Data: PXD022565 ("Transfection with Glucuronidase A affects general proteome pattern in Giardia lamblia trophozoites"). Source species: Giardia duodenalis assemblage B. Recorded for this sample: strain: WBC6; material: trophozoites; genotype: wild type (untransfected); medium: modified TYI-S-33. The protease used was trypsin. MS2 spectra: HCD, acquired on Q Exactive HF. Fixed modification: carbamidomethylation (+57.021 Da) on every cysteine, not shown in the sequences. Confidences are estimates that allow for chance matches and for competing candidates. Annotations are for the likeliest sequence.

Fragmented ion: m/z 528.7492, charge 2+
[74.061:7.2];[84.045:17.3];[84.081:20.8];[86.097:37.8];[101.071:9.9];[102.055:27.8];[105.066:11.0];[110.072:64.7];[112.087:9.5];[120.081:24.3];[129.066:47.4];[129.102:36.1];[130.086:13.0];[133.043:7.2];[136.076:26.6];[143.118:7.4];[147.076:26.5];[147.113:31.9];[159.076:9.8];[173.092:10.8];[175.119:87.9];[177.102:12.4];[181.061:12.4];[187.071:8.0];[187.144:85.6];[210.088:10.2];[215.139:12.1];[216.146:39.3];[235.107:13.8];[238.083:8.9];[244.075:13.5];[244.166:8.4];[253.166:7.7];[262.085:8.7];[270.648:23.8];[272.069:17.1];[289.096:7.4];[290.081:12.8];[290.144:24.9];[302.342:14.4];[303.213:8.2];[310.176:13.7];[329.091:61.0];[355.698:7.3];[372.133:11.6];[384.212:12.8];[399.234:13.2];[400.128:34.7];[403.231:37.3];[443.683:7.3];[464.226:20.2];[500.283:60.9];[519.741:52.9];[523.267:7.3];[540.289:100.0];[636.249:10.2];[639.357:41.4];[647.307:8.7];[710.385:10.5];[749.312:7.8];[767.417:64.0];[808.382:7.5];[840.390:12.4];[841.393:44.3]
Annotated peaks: 84.045: immonium E-H2O | 86.097: immonium L/I | 101.071: internal GA-CO | 102.055: a1 | 110.072: immonium H | 112.087: immonium R-NH3 | 129.066: internal GA | 133.043: immonium C(cam) | 175.119: y1 | 262.085: a2 | 270.648: y4^2+ | 272.069: b2-H2O | 289.096: internal CGA | 290.081: b2 | 290.144: y2 | 329.091: b3-H2O | 355.698: y6^2+ | 384.212: y7^2+ | 400.128: b4-H2O | 403.231: y3 | 464.226: y8^2+ | 519.741: precursor-H2O^2+ | 523.267: y4-NH3 | 540.289: y4 | 639.357: y5 | 767.417: y7
Interpretation: ECGAVHIDR
P(correct): 0.99
Mods: only the fixed ones; Theoretical neutral mass: 1055.4818 Da; Precursor error: +1.9 ppm; Intensity explained: 55%; Bond coverage: 8 of 8; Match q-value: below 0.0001; Measured neutral mass: 1055.484 Da